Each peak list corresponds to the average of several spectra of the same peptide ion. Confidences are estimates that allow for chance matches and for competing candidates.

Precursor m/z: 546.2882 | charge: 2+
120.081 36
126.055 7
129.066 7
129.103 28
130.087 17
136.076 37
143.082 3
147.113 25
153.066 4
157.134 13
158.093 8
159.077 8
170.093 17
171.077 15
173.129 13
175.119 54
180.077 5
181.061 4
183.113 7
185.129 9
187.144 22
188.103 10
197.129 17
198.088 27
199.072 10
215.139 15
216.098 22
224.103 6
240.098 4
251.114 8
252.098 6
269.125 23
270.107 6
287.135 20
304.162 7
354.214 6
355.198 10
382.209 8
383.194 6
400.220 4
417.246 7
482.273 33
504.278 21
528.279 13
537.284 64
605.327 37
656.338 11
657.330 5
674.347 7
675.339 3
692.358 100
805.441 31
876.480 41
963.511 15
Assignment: QSALSTSIER - 0.99
Intensity explained: 59% | Cleavages seen: 9 of 9
Labelled peaks:
internal AL-28 157.13
y1-17 158.09
internal SA 159.08
y1 175.12
internal AL 185.13
a2 188.10
b2-18 198.09
b2-17 199.07
b2 216.10
b3-18 269.13
b3-17 270.11
b3 287.14
y2 304.16
b4-18 382.21
b4-17 383.19
b4 400.22
y3 417.25
y4 504.28
parent-18^2+ 537.28
y5 605.33
y6-18 674.35
y6-18 isotope 675.34
y6 692.36
y7 805.44
y8 876.48
y9 963.51

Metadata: In terms of species, the sample is from Escherichia coli. For these spectra the fragmentation method was HCD.